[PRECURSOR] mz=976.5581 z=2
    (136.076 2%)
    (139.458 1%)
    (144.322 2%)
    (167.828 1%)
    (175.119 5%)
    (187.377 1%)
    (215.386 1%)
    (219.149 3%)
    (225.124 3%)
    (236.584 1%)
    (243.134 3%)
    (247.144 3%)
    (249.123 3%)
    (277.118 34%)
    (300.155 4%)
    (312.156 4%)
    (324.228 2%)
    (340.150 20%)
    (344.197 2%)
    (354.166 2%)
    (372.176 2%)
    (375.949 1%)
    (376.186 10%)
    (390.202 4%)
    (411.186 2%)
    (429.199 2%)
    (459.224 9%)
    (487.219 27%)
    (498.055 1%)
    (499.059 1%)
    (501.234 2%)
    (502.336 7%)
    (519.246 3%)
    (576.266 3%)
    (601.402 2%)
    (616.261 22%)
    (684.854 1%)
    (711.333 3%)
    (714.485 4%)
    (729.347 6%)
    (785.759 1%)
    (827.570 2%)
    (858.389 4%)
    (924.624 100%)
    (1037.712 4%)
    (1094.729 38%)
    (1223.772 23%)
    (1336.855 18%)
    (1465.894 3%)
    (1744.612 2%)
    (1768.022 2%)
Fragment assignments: 175.12 (y1), 502.34 (y4), 601.40 (y5), 714.49 (y6), 827.57 (y7), 924.62 (y8), 1037.71 (y9), 1094.73 (y10), 1223.77 (y11), 1336.86 (y12), 1465.89 (y13), 340.15 (b3), 487.22 (b4), 616.26 (b5), 729.35 (b6), 858.39 (b7), 711.33 (b6-18), 312.16 (a3), 459.22 (a4), 219.15 (int VF-28), 225.12 (int EL-18), 243.13 (int EL), 247.14 (int VF), 249.12 (int FE-28), 277.12 (int FE), 300.16 (int LEG), 324.23 (int IPI), 354.17 (int ELE-18), 372.18 (int ELE), 376.19 (int EVF), 390.20 (int FEL), 429.20 (int ELEG), 519.25 (int FELE)
Call: [-17.0265]-QEVFELEGIPILVTLLR
Estimated confidence: 0.99
Not ruled out: n/a
Modified residues: cyclisation to pyroglutamate on the N-terminus; Chemical formula: C92H150N20O26; Error: -0.7 ppm; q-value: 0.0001; Organism: Sparus aurata; Neutral mass: 1951.102 Da; Stretches of unproven order: Q1-V3, T14-L16

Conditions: Species sampled: Sparus aurata. Proteolysis: trypsin. Analysis was carried out on Q Exactive.